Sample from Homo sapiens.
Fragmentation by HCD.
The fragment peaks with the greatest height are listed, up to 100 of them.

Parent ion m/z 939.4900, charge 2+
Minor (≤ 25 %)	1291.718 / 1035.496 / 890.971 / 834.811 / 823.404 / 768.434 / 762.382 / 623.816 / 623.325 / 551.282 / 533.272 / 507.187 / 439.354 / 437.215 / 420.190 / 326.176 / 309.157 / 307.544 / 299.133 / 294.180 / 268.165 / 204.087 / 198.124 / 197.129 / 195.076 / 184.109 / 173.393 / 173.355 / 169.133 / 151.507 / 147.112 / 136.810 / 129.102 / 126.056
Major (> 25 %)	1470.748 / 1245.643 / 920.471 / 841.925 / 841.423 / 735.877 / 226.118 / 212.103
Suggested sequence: PVPNPQPIDPASLEEFK
ID confidence: confident, 99%
Also possible: none in contention
PTMs: none
Chemical formula: C86H132N20O27
Theoretical neutral mass: 1876.9571 Da
Bond coverage: 8 of 16
Protein match: Plasmalemma vesicle-associated protein (PLVAP, Q9BX97)
Residues: 406-422
Protein's organism: Homo sapiens
Ions assigned: y1-H2O = 129.102; y1 = 147.112; a2 = 169.133; int(PN-CO) = 184.109; b2 = 197.129; int(PQ-CO) = 198.124; int(PN) = 212.103; int(PQ) = 226.118; b3 = 294.180; int(PNP) = 309.157; int(PNPQ) = 437.215; int(PQPID) = 551.282; y11^2 = 623.325; y13^2 = 735.877; y15^2 = 841.423; y15^2 M+1 = 841.925; y16^2 = 890.971; y8 = 920.471; y9 = 1035.496; y11 = 1245.643; y13 = 1470.748